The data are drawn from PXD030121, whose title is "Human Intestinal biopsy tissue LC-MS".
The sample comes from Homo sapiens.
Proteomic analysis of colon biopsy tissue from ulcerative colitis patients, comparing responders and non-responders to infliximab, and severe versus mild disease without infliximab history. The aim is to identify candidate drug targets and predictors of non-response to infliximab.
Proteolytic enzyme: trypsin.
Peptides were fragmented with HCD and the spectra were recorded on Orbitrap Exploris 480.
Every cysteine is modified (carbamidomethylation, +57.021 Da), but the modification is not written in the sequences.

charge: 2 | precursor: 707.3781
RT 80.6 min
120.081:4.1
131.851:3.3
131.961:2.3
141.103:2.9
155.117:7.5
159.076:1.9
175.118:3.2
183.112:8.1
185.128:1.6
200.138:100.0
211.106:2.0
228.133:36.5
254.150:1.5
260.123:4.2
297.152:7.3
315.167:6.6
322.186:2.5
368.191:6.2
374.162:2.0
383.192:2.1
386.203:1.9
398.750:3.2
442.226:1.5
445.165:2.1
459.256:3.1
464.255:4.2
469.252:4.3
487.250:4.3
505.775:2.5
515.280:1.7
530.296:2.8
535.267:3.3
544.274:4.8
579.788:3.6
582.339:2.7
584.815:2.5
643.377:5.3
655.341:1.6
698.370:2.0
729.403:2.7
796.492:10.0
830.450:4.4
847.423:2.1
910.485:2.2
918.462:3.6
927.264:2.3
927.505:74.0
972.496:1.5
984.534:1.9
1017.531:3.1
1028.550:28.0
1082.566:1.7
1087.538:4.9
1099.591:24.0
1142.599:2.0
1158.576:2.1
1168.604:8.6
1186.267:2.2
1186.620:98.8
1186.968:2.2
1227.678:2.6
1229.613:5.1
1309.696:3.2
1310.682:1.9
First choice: NISATPTFLFFR - 0.99
Molecular formula: C68H100N16O17; Calculated monoisotopic mass: 1412.7452 Da; Error: -2.5 ppm; Share of listed intensity explained: 80%; Cleavages seen: 10 of 11; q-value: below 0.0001; Source protein: Thioredoxin-like protein 1 (TXNL1, O43396); Order not shown by the fragments: N1-I2
Labelled peaks:
120.081:4.1 [imm. F]
131.851:3.3 [?]
131.961:2.3 [?]
141.103:2.9 [?]
155.117:7.5 [?]
159.076:1.9 [internal SA]
175.118:3.2 [y1]
183.112:8.1 [?]
185.128:1.6 [?]
200.138:100.0 [a2]
211.106:2.0 [b2-17]
228.133:36.5 [b2]
254.150:1.5 [?]
260.123:4.2 [internal SAT]
297.152:7.3 [b3-18]
315.167:6.6 [b3]
322.186:2.5 [y2]
368.191:6.2 [b4-18]
374.162:2.0 [?]
383.192:2.1 [?]
386.203:1.9 [b4]
398.750:3.2 [?]
442.226:1.5 [?]
445.165:2.1 [?]
459.256:3.1 [a5]
464.255:4.2 [y7^2+]
469.252:4.3 [y3]
487.250:4.3 [b5]
505.775:2.5 [y8-18^2+]
515.280:1.7 [?]
530.296:2.8 [?]
535.267:3.3 [?]
544.274:4.8 [?]
579.788:3.6 [?]
582.339:2.7 [y4]
584.815:2.5 [y10-18^2+]
643.377:5.3 [?]
655.341:1.6 [?]
698.370:2.0 [p-18^2+]
729.403:2.7 [y5]
796.492:10.0 [?]
830.450:4.4 [y6]
847.423:2.1 [?]
910.485:2.2 [y7-17]
918.462:3.6 [?]
927.264:2.3 [?]
927.505:74.0 [y7]
972.496:1.5 [?]
984.534:1.9 [?]
1017.531:3.1 [?]
1028.550:28.0 [y8]
1082.566:1.7 [y9-17]
1087.538:4.9 [?]
1099.591:24.0 [y9]
1142.599:2.0 [?]
1158.576:2.1 [?]
1168.604:8.6 [y10-18]
1186.267:2.2 [?]
1186.620:98.8 [y10]
1186.968:2.2 [?]
1227.678:2.6 [?]
1229.613:5.1 [?]
1309.696:3.2 [?]
1310.682:1.9 [?]